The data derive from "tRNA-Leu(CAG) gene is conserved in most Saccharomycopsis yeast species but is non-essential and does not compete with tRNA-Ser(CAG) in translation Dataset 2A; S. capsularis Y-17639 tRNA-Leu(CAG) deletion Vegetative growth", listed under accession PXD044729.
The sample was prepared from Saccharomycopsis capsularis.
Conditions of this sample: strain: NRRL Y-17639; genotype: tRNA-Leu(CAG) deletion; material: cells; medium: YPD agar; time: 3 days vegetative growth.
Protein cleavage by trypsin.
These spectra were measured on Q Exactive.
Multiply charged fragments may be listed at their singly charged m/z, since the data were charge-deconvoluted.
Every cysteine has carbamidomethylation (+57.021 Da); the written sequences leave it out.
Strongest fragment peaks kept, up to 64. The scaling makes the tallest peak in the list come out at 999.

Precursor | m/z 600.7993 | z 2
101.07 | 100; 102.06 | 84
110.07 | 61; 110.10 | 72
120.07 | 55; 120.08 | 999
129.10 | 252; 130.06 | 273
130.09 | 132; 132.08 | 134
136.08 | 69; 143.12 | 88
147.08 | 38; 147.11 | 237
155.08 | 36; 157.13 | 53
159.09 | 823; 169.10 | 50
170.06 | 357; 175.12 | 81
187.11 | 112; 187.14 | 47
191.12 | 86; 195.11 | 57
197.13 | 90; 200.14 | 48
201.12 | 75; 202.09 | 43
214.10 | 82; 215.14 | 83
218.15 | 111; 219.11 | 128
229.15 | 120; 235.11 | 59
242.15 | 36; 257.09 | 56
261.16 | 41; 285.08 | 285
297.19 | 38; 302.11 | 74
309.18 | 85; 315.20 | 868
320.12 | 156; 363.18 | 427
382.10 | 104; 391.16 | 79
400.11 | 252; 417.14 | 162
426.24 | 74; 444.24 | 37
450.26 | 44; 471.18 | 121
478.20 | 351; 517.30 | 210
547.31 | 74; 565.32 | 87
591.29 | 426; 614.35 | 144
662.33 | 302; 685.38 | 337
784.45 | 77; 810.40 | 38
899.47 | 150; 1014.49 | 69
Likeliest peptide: WDDVAGLEPAK
Reliability: 99%
Modifications: none | Formula: C54H81N13O18 | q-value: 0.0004 | Protein match: Vacuolar protein sorting-associated protein 4 (DASC09_050410, A0AAV5QT61) | Protein positions: 128-138 | Measured neutral mass: 1199.584 Da
Fragment ions:
| m/z | ion |
|---|---|
| 315.20 | y3 |
| 159.09 | immonium W |
| 685.38 | y7 |
| 129.10 | y1-18 |
| 147.11 | y1 |
| 417.14 | b3 |
| 899.47 | y9 |
| 614.35 | y6 |
| 130.09 | y1-17 |
| 218.15 | y2 |
| 102.06 | immonium E |
| 784.45 | y8 |
| 201.12 | y2-17 |
| 302.11 | b2 |
| 426.24 | y4-18 |
| 200.14 | y2-18 |
| 297.19 | y3-18 |
| 444.24 | y4 |
| 242.15 | int(AGL) |